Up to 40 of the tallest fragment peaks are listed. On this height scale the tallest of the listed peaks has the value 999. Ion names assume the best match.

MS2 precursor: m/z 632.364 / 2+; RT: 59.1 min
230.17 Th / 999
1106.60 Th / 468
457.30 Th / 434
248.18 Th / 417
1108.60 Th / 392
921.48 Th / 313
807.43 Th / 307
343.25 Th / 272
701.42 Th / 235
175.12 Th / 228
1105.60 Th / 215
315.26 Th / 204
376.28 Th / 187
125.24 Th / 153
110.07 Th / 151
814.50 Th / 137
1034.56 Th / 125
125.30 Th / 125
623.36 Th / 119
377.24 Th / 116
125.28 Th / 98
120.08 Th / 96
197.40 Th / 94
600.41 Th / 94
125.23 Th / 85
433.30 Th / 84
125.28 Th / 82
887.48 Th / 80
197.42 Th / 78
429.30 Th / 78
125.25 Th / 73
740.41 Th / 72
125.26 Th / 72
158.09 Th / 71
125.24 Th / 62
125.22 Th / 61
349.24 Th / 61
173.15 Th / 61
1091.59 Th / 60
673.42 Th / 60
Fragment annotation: y1 +R (175.12), y7 (807.43), y8 +N (921.48), b1 +[+229.1629]-L (343.25), b2 +N (457.30), b4 +PF (701.42), b5 +L (814.50), y1-NH3 (158.09), a1 (315.26), a2 (429.30), a4 (673.42), precursor-H2O 2+ (623.36), Imm-F (120.08), cleaved tag (230.17)
Proposed peptides:
  [+229.1629]-LNPFLTSSR: 99%
Mods: a TMT 6/10/11-plex tag on the N-terminus; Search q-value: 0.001; Protein: Ribosomal protein L26 (RPL26L1, A0A8C4ZLE4); Residues: 3-11; Taxon: Gadus morhua; Residues whose order the peaks leave open: P3-F4, T6-S8

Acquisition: Species sampled: Gadus morhua. Recorded for this sample: material: liver. Proteolysis: trypsin. Mass spectrometer Q Exactive, fragmentation HCD.